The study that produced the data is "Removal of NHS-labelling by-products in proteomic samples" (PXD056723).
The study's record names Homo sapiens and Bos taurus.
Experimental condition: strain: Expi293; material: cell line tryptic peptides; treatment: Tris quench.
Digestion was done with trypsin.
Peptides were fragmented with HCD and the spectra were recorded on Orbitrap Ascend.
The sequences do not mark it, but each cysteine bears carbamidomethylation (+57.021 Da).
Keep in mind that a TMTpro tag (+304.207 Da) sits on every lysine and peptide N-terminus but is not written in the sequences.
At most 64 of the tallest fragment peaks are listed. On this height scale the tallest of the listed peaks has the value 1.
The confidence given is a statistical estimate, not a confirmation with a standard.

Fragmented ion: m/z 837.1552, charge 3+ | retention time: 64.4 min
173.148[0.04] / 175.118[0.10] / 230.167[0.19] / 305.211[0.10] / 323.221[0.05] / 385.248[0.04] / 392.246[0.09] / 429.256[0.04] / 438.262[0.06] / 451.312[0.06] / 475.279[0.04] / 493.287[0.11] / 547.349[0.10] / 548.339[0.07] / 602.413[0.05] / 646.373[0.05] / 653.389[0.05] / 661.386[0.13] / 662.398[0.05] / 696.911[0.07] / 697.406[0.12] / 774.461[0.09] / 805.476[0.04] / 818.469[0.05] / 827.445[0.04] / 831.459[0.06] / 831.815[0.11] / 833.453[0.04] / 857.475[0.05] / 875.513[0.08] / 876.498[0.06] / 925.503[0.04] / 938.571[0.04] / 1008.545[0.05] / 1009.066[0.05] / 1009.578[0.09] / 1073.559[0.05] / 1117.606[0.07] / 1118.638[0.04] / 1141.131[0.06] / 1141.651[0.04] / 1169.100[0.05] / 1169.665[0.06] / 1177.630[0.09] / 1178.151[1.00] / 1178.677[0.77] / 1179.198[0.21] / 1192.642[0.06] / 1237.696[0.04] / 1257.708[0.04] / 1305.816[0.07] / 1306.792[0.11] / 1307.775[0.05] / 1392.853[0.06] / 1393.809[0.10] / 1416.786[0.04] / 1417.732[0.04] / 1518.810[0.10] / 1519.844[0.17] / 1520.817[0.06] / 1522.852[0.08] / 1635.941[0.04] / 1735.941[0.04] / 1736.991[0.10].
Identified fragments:
y1 175.118
y3 385.248
y6 2+ 547.349
y8 2+ 653.389
y9 2+ 696.911
y15 2+ 1009.066
b1 392.246
b2 493.287
b4 661.386
b5 774.461
b6 875.513
b2-H2O 475.279
precursor-NH3 3+ 831.459
intact tag 305.211
Suggested sequence: STPAITLESPDIKYPLR
Match probability: 90%
Competing matches: none
PTMs: only the fixed ones | Formula: C102[13C]14H191N23[15N]4O33 | Precursor error: -0.4 ppm | Explained intensity: 18% | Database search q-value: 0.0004 | Species: Homo sapiens